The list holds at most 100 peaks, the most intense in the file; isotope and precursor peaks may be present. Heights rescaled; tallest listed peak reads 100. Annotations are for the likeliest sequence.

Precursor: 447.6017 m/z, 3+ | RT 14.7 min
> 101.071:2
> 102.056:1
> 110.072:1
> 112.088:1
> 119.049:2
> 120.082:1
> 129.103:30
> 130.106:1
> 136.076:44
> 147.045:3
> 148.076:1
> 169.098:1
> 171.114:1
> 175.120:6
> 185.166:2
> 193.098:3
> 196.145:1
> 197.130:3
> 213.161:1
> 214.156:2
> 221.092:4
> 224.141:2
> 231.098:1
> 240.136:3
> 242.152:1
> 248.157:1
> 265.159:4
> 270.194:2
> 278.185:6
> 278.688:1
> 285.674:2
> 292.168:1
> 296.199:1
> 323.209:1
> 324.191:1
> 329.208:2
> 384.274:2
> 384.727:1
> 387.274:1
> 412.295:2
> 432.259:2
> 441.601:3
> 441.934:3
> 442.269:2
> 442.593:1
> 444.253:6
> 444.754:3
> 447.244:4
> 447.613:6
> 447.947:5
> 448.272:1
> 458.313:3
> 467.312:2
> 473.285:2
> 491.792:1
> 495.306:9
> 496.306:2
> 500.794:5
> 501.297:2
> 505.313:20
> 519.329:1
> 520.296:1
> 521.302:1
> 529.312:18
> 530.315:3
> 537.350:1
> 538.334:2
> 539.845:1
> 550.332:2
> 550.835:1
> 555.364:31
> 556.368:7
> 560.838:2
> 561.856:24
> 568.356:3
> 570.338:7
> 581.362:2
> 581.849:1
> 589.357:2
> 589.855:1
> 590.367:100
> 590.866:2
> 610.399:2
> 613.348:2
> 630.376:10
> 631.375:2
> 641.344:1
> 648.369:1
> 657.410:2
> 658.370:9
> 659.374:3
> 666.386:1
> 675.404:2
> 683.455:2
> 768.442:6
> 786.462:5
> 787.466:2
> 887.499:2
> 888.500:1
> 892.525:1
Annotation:
175.120  y1
432.259  y4
529.312  y5
265.159  y5++
657.410  y6
329.208  y6++
887.499  y8
444.253  y8++
500.794  y9++
550.332  y10++
242.152  b2
768.442  y7-H2O
384.727  y7-H2O++
491.792  y9-H2O++
224.141  b2-H2O
323.209  b3-H2O
324.191  b3-NH3
666.386  b6-H2O
892.525  b8-NH3
101.071  a1
214.156  a2
441.601  parent-H2O+++
102.056  imm(E)
112.088  imm(R-NH3)
441.934  parent-H2O+++ iso1
442.269  parent-H2O+++ iso2
444.754  y8++ iso1
501.297  y9++ iso1
530.315  y5 iso1
550.835  y10++ iso1
888.500  y8 iso1
Best match: QLVLTEKPSVAR
Assignment confidence: firm
Mods: none
Theoretical neutral mass: 1339.7823 Da
Mass error: +0.7 ppm
Matched intensity: 18%
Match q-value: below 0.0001
Source protein: DNA topoisomerase 3 (topB, A0A8S0VX17)
Position in protein: 3-14
Organism: Acididesulfobacillus acetoxydans
Precursor neutral mass: 1339.783 Da
Likely co-fragmented peptide: RLPQYKPAVLR, 3+, precursor 447.61. Ions: b2 270.194, y3 387.274, y4 458.313, b4 495.306, y5 555.364, b5 658.370, y6 683.455, b6 786.462

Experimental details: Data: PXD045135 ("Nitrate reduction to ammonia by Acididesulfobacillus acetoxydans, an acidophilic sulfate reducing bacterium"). Sample: Acididesulfobacillus acetoxydans. Conditions of this sample: strain: DSM 29876; material: cells; medium: anoxic basal medium with glycerol and yeast extract; time: mid-exponential phase; treatment: sulfate as electron acceptor (20 mM sulfate). The peptides result from digestion with trypsin. Peptides were fragmented with HCD and the spectra were recorded on Orbitrap Exploris 480.